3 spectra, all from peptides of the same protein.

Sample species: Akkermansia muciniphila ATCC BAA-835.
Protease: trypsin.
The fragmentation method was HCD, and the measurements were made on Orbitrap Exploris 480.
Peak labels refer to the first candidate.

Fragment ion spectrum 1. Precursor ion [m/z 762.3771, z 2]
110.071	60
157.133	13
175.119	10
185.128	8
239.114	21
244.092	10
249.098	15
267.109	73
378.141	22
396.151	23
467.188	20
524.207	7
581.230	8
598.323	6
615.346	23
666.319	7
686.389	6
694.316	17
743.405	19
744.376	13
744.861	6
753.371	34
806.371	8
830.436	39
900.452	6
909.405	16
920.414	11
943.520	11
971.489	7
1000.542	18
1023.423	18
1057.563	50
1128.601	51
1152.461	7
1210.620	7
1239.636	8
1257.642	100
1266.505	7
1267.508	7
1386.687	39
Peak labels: y1 = 175.119 | y5 = 615.346 | y6 = 686.389 | y7 = 743.405 | y8 = 830.436 | y9 = 943.520 | y10 = 1000.542 | y11 = 1057.563 | y12 = 1128.601 | y13 = 1257.642 | y14 = 1386.687 | b2 = 267.109 | b3 = 396.151 | b4 = 467.188 | b5 = 524.207 | b6 = 581.230 | b7 = 694.316 | b10 = 909.405 | y5-NH3 = 598.323 | y13-H2O = 1239.636 | b2-H2O = 249.098 | b3-H2O = 378.141 | b14-H2O++ = 666.319 | a2 = 239.114 | precursor-H2O++ = 753.371 | H immonium = 110.071
Putative peptide: HEEAGGLSGAPLTER (prob. 99%)

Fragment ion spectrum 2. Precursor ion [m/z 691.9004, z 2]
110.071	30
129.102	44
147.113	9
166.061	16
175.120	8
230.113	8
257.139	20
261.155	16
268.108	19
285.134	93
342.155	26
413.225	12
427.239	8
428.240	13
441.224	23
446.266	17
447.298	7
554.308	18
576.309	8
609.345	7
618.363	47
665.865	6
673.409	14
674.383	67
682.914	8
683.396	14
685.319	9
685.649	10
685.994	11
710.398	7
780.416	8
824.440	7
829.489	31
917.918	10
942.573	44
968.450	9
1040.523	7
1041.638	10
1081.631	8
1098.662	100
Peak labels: y1 = 147.113 | y2 = 261.155 | y8 = 829.489 | y9 = 942.573 | y10 = 1041.638 | y11 = 1098.662 | y12++ = 618.363 | b2 = 285.134 | b3 = 342.155 | b4 = 441.224 | b5 = 554.308 | b7 = 710.398 | b8 = 824.440 | y1-H2O = 129.102 | y11-NH3 = 1081.631 | a2 = 257.139 | H immonium = 110.071
Putative peptide: FHGVLGVNIGKNK (prob. 99%)

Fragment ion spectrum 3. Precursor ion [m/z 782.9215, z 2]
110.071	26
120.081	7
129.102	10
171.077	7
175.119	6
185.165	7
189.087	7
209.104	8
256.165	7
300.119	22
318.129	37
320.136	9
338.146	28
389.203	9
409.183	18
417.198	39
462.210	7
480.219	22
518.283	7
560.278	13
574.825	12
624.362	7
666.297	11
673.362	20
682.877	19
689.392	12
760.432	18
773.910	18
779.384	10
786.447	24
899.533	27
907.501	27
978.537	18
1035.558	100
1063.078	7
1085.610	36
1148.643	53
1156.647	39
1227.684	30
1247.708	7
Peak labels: y1 = 175.119 | y6 = 689.392 | y7 = 760.432 | y8 = 907.501 | y9 = 978.537 | y10 = 1035.558 | y10++ = 518.283 | y11 = 1148.643 | y11++ = 574.825 | y12 = 1247.708 | y12++ = 624.362 | b2 = 189.087 | b3 = 318.129 | b4 = 417.198 | b2-H2O = 171.077 | b3-H2O = 300.119 | a4 = 389.203 | precursor-H2O++ = 773.910 | F immonium = 120.081
Putative peptide: STEVIGAFASELKGR (prob. 99%)

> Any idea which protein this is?
Dihydroorotate dehydrogenase (quinone) (pyrD, B2UNA2).

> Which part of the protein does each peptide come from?
FHGVLGVNIGKNK (136-148), HEEAGGLSGAPLTER (264-278), STEVIGAFASELKGR (279-293).

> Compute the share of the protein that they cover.
43 out of 348 residues (12%).